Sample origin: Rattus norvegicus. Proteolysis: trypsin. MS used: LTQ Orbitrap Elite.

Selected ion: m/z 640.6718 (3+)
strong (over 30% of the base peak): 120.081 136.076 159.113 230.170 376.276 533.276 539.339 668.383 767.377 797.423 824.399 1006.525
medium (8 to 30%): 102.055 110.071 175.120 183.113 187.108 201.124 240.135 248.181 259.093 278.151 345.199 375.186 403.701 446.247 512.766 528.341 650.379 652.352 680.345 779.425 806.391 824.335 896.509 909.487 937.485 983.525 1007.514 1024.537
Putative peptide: (tmt)-DTSFSGLSVEEYK(tmt)
Estimated confidence: 99%
Other candidates: none close
Calculated mass: 1918.9930 Da
Precursor error: +0.3 ppm
Share of listed intensity explained: 79%
Bonds covered: 11 of 12
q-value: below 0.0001
Precursor neutral mass: 1918.994 Da
Stretches of unproven order: S8-V9
What each peak is: imm. E at 102.06, imm. F at 120.08, imm. Y at 136.08, SV-CO internal at 159.11, LS-H2O internal at 183.11, SV internal at 187.11, LS internal at 201.12, whole tag at 230.17, EE internal at 259.09, b1 at 345.20, y1 at 376.28, b2 at 446.25, b3 at 533.28, y2 at 539.34, a4 at 652.35, y3 at 668.38, b4 at 680.35, b5 at 767.38, y4 at 797.42, b6-H2O at 806.39, b6 at 824.40, a7 at 909.49, b7 at 937.49, y6 at 983.53